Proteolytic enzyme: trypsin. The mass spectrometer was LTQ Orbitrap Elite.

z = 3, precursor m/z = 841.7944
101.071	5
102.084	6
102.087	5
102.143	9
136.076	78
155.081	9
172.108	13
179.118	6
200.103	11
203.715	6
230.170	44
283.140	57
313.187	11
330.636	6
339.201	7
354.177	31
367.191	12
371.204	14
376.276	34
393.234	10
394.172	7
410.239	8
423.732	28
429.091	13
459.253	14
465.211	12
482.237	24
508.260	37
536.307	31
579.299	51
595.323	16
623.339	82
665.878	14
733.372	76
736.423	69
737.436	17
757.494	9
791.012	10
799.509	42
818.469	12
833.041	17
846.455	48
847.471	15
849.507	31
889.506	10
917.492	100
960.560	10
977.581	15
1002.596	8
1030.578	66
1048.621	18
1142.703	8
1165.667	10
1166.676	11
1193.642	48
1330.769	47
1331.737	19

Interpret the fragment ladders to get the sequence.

With m/z 841.7944 and charge 3+, the precursor has a neutral mass of 2522.361 Da.

We read the y series from the C-terminus, starting from water plus a proton (19.018):
y1 376.276: +357.258 = K(+229.16)
y2 536.307: +160.031 = C(+57.02)
y3 623.339: +87.032 = S
y4 736.423: +113.084 = L/I
y5 849.507: +113.084 = L/I
Step from the last y ion to MH+: 1673.86 = an unresolved gap

Series: b; read from: N-terminus; start: a proton (1.007):
b1 393.234: +392.227 = Y with the terminal +229.16
b2 508.260: +115.026 = D
b3 579.299: +71.039 = A
b5 733.372: +154.073 = a gap (could be G + P, in either order)
b6 846.455: +113.083 = L/I
b7 917.492: +71.037 = A
b8 1030.578: +113.086 = L/I
b9 1193.642: +163.064 = Y

The complement of y 849.507 lies 481.23 from b 1193.642: an unresolved gap

What the steps support is [TMT6plex]-YDA(154.073 Da)LALY(481.23 Da)LLSC[Carbamidomethyl]K[TMT6plex]; they leave the rest open. L = Leu or Ile.

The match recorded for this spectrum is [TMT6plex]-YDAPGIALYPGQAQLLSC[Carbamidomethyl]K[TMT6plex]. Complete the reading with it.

- PG: calculated 154.074, observed 154.073
- PGQAQ: calculated 481.228, observed 481.23
Whole peptide: calculated 2522.361 Da, measured 2522.361.

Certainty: near certain
What each peak is: imm. Q at 101.071, imm. Y at 136.076, PG internal at 155.081, QA-CO internal at 172.108, QA internal at 200.103, cleaved tag at 230.170, PGQ internal at 283.140, AQL internal at 313.187, APGI internal at 339.201, PGQA internal at 354.177, y1 at 376.276, b1 at 393.234, PGQAQ internal at 482.237, b2 at 508.260, y2 at 536.307, b3 at 579.299, PGQAQL internal at 595.323, y3 at 623.339, y10++ at 665.878, b5 at 733.372, y4 at 736.423, b6 at 846.455, y5 at 849.507, b7 at 917.492, b8 at 1030.578, b9 at 1193.642